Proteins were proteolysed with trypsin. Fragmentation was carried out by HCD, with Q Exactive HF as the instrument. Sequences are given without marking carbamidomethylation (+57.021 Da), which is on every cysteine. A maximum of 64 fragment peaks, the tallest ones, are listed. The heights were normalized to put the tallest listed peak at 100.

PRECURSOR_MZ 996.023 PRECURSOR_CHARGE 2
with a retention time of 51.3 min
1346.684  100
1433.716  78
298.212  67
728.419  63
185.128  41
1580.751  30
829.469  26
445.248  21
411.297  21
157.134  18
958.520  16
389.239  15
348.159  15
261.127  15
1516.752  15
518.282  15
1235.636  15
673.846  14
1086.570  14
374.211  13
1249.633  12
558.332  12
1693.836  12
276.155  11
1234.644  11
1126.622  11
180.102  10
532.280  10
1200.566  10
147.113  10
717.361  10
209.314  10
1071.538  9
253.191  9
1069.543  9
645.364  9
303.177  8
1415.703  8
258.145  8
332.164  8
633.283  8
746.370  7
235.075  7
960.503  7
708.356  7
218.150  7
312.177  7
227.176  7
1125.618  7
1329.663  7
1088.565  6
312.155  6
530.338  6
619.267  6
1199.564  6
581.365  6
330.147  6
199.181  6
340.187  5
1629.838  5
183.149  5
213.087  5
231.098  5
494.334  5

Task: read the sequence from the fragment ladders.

The neutral mass calculated from the precursor m/z 996.023 and charge 2+ is 1990.031 Da.

Beginning at water plus a proton (19.018), read the y ions from the C-terminus:
y1 147.113: +128.095 = K
y2 276.155: +129.042 = E
y3 389.239: +113.084 = L/I
y4 518.282: +129.043 = E
y6 728.419: +210.137 = a gap (could be L/I + P, in either order)
y7 829.469: +101.050 = T
y9 1086.570: +257.101 = a gap (could be A + W, or C(+57.02) + P, or E + Q, in either order)
y10 1249.633: +163.063 = Y
y11 1346.684: +97.051 = P
y12 1433.716: +87.032 = S
y13 1580.751: +147.035 = M(+15.99)
y14 1693.836: +113.085 = L/I
Gap from the last y ion to MH+: 297.20 = an unread stretch

The b series is read from the N-terminus and starts from a proton (1.007):
b2 185.128: +184.121 = a gap (could be A + L/I, in either order)
b3 298.212: +113.084 = L/I
b4 411.297: +113.085 = L/I
b5 558.332: +147.035 = M(+15.99)
b6 645.364: +87.032 = S

Partial sequence: [gap 184.121]LLM[Oxidation]SPY[gap 257.101]T[gap 210.137]ELEK. Read L as L or I.

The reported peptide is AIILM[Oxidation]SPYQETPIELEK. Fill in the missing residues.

- AI: calculated 184.121, observed 184.121
- QE: calculated 257.101, observed 257.101
- PI: calculated 210.137, observed 210.137
The peptide's calculated mass is 1990.033 Da.

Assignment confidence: 0.99
Annotation: {"y11": 1346.684, "y12": 1433.716, "b3": 298.212, "y6": 728.419, "b2": 185.128, "y13": 1580.751, "y7": 829.469, "b4": 411.297, "a2": 157.134, "y3": 389.239, "internal-LM[Oxidation]S": 348.159, "internal-LM[Oxidation]": 261.127, "y13-CH4SO": 1516.752, "y4": 518.282, "y11++": 673.846, "y9": 1086.570, "internal-ILM[Oxidation]": 374.211, "y10": 1249.633, "b5": 558.332, "y14": 1693.836, "y2": 276.155, "y1": 147.113, "y12++": 717.361, "y9-NH3": 1069.543, "b6": 645.364, "y12-H2O": 1415.703, "y2-H2O": 258.145, "internal-M[Oxidation]S": 235.075, "y16++": 960.503, "y12-H2O++": 708.356, "internal-II": 227.176, "y11-NH3": 1329.663, "a5": 530.338, "b6-CH4SO": 581.365, "internal-LM[Oxidation]S-H2O": 330.147, "internal-II-CO": 199.181, "internal-PIE": 340.187, "y14-CH4SO": 1629.838, "internal-ET-H2O": 213.087, "internal-ET": 231.098, "b5-CH4SO": 494.334}